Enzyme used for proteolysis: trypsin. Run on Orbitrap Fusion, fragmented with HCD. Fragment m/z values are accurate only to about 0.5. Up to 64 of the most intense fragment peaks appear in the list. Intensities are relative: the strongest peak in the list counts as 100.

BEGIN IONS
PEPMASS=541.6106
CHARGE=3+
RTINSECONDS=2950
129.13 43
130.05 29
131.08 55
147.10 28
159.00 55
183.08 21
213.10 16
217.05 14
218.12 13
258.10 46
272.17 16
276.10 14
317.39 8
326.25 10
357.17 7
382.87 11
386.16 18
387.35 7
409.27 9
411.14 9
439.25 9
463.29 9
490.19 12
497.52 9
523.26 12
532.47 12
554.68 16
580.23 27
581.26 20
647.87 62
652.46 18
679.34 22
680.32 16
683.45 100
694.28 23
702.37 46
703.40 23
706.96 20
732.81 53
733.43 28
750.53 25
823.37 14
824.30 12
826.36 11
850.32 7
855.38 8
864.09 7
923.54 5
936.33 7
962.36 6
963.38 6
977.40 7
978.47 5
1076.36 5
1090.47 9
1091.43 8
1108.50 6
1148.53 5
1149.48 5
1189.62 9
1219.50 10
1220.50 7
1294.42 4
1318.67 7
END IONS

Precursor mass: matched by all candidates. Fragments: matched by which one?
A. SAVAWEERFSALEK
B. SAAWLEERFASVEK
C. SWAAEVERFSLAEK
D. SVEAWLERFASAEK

A
Ion types: b and y; matched: 14 for A, 7 for B, 6 for C and 6 for D.

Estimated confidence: 99%
Assigned peaks: 129.13 is y1-H2O | 131.08 is a2 | 147.10 is y1 | 258.10 is b3 | 276.10 is y2 | 490.19 is y8++ | 554.68 is y9++ | 647.87 is y10++ | 683.45 is y11++ | 694.28 is y6 | 732.81 is y12++ | 850.32 is y7 | 962.36 is y8-NH3 | 1076.36 is b9 | 1108.50 is y9 | 1294.42 is y10